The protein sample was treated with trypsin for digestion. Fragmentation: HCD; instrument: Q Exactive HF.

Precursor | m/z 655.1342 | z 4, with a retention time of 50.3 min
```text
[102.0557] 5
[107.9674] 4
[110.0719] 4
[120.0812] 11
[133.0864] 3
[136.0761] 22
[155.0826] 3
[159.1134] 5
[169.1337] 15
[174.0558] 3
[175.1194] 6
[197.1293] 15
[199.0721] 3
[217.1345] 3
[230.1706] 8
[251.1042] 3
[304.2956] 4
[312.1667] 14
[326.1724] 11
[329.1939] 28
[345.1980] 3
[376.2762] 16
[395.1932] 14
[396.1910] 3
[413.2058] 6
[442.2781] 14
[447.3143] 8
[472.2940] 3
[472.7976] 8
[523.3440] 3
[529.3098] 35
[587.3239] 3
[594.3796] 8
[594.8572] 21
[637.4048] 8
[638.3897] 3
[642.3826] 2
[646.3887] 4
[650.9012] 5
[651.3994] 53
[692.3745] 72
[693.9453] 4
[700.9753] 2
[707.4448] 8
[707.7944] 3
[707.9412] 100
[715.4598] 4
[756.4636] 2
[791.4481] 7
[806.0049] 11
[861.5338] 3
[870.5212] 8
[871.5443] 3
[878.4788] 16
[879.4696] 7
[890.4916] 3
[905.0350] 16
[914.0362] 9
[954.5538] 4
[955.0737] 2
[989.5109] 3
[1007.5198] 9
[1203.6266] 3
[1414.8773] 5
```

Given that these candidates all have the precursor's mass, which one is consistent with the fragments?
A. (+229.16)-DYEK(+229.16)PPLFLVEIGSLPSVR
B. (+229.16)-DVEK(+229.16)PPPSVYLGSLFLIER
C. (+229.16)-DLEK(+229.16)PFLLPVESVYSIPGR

Option C.

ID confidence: 99%
Identified fragments:
- imm E, 102.0557
- imm F, 120.0812
- imm Y, 136.0761
- int. PG, 155.0826
- int. PV-CO, 169.1337
- y1, 175.1194
- int. PV, 197.1293
- tag ion, 230.1706
- int. YS, 251.1042
- y3-NH3, 312.1667
- int. PVE, 326.1724
- y3, 329.1939
- b1, 345.1980
- int. PVES, 413.2058
- y4, 442.2781
- b4++, 472.7976
- y5, 529.3098
- b3, 587.3239
- b6++, 594.8572
- b7++, 651.3994
- y6, 692.3745
- b8++, 707.9412
- b9++, 756.4636
- y7, 791.4481
- b10++, 806.0049
- b11++, 870.5212
- y8, 878.4788
- b12-H2O++, 905.0350
- b12++, 914.0362
- y9-H2O, 989.5109
- y9, 1007.5198
- y11, 1203.6266
- b8, 1414.8773